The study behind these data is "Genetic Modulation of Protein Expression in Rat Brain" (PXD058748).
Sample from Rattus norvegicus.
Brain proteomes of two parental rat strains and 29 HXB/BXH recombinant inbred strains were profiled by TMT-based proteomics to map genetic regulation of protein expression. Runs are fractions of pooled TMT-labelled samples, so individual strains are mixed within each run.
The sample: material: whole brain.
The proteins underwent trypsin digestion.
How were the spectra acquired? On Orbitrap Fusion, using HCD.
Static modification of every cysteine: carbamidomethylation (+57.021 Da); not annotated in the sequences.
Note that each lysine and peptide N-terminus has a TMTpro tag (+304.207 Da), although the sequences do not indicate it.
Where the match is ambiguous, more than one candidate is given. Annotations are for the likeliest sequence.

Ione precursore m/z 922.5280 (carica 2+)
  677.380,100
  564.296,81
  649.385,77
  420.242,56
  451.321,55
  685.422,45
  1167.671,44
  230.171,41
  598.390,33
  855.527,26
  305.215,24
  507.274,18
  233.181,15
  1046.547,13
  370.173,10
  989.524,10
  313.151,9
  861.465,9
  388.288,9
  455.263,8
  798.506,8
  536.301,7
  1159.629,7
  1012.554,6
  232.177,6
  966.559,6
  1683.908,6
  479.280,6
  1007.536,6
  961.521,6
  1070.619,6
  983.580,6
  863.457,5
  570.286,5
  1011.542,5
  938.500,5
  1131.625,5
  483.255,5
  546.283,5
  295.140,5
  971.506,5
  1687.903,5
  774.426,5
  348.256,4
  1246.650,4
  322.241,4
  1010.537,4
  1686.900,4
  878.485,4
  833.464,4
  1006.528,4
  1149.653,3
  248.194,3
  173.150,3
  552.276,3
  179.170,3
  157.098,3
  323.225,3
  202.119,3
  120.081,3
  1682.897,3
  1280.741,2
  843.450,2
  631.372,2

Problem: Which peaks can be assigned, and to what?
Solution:
imm. F: 120.081
int PSQ-H2O: 295.140
whole tag: 305.215
int PSQ: 313.151
int PSQG: 370.173
b1: 420.242
y1: 451.321
a2: 479.280
int PSQGL: 483.255
b2: 507.274
a3: 536.301
b3-H2O: 546.283
b3: 564.296
int PSQGLS: 570.286
y2: 598.390
a4: 649.385
b4: 677.380
y3: 685.422
b5: 774.426
y4: 798.506
b6-H2O: 843.450
y5: 855.527
b6: 861.465
y6-NH3: 966.559
b7-H2O: 971.506
y6: 983.580
b7: 989.524
b8: 1046.547
y7: 1070.619
y8-H2O: 1149.653
b9: 1159.629
y8: 1167.671

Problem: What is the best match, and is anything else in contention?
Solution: DSGLPSQGLSFK
Confidence: high, 99%

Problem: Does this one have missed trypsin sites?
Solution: No missed sites.

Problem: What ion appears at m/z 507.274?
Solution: m/z 507.274: b2, the first 2 residues (DS), charge 1+.

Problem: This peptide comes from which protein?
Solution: Disks large homolog 2 (Dlg2, Q63622), residues 552 to 563.

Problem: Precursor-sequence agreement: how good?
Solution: m/z (calc) = 922.5241; error = +4.2 ppm.